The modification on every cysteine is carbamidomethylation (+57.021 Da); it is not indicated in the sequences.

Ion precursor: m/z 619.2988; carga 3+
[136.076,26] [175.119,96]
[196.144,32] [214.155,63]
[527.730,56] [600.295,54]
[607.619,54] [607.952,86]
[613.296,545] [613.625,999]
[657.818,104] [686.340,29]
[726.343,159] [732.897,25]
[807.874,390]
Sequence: QLYHDREEVTCHLR (high)
Molecular formula: C78H122N26O25S
Monoisotopic mass: 1854.8795 Da
Precursor mass error: -2.7 ppm
Explained intensity: 93%
Backbone bonds with an ion: 6 of 13
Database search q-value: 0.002
From protein: Ribosomal RNA large subunit methyltransferase M (rlmM, Q88L23)
Position in protein: 334-347
Taxon: Pseudomonas putida
Neutral mass: 1854.875 Da
Order not shown by the fragments: Q1-L2, R6-V9, T10-L13
Fragment assignments:
mz,ion
136.076,imm. Y
175.119,y1
214.155,a2
527.730,b8-17(2+)
600.295,y9(2+)
613.296,parent-18(3+)
613.625,parent-17(3+)
657.818,y10(2+)
686.340,y5
726.343,y11(2+)
807.874,y12(2+)

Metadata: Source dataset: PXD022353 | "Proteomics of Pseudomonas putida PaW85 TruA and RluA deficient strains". The material is from Pseudomonas putida KT2440. Experimental condition: strain: PaW85 (KT2440 isogenic); material: whole cells; genotype: wild type; medium: M9 glucose + casamino acids; time: mid-log phase. Protease: trypsin. The peptides were measured on LTQ Orbitrap XL.